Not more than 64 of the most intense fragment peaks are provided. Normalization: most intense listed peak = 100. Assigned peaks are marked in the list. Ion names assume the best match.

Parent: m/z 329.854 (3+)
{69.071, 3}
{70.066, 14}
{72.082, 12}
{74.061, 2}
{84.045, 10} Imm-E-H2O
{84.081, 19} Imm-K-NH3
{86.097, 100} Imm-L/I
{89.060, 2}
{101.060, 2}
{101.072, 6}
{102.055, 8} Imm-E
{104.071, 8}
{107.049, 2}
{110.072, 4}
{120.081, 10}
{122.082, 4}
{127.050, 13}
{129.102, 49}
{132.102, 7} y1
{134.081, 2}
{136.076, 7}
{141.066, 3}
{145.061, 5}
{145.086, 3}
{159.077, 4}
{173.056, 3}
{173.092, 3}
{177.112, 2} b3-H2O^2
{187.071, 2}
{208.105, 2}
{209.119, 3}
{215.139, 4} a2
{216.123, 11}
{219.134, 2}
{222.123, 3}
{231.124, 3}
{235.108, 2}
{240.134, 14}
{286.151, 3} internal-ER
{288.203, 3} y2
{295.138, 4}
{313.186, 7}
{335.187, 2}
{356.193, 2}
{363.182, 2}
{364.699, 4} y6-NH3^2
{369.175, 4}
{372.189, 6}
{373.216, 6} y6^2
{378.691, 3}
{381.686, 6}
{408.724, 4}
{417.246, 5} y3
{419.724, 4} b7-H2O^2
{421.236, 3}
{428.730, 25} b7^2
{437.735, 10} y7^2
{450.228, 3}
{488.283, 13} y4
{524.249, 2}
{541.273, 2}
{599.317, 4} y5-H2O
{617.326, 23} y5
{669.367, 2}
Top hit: LEKEAERL 0.99
Mods: none | Formula: C42H74N12O15 | Intensity explained: 49% | Backbone bonds with an ion: 7 of 7 | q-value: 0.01 | Order taken from the database: none

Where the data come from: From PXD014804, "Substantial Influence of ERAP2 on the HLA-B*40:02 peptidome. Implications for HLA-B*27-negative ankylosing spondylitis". The sample material stems from Homo sapiens. Experimental condition: strain: HMy2.C1R transfected with HLA-B*40:02; material: B lymphoblastoid cells; extract: HLA class I-bound peptides (W6/32 immunoaffinity, acid elution). Enzyme: none (no digestion step). How were the spectra acquired? On Q Exactive, using HCD.